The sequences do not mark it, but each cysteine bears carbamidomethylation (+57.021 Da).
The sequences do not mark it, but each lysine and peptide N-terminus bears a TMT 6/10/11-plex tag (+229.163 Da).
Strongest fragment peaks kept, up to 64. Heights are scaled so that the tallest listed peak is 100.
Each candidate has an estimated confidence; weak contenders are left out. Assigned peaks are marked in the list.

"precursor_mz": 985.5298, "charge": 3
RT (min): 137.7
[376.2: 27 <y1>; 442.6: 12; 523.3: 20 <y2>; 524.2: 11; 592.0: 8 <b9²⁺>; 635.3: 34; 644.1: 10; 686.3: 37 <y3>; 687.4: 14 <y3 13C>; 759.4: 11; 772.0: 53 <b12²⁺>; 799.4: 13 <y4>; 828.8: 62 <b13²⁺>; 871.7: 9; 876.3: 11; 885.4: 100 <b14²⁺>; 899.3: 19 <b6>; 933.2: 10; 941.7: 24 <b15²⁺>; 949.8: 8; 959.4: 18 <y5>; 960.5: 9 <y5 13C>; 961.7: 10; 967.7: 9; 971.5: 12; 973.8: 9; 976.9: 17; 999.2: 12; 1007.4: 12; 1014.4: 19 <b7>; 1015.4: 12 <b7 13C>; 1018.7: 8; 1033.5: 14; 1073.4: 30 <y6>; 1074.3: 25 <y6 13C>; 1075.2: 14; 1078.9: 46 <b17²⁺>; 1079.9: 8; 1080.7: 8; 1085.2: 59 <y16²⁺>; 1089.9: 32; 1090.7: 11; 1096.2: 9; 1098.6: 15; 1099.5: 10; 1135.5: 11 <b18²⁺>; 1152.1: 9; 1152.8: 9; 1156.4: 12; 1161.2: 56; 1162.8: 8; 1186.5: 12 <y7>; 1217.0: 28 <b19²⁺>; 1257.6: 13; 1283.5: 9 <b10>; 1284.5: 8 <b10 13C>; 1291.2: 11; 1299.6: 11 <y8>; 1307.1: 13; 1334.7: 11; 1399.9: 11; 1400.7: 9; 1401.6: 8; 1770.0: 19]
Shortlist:
1) EALENIDPATQMLILNCIYFK, 0.99
PTMs: only the fixed ones; Theoretical neutral mass: 2953.5699 Da; Mass error: -0.8 ppm; Matched intensity: 57%; Protein: Heparin cofactor 2 (Serpind1, P49182); Species: Mus musculus; Measured neutral mass: 2953.568 Da; Order not shown by the fragments: E1-N5, P8-A9, Q11-M12

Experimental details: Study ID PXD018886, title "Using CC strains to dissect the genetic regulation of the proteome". This one is from Mus musculus. The protein sample was treated with trypsin for digestion. Note that the data were acquired on Orbitrap Fusion Lumos with CID fragmentation. Expect fragment mass errors of up to 0.5 m/z.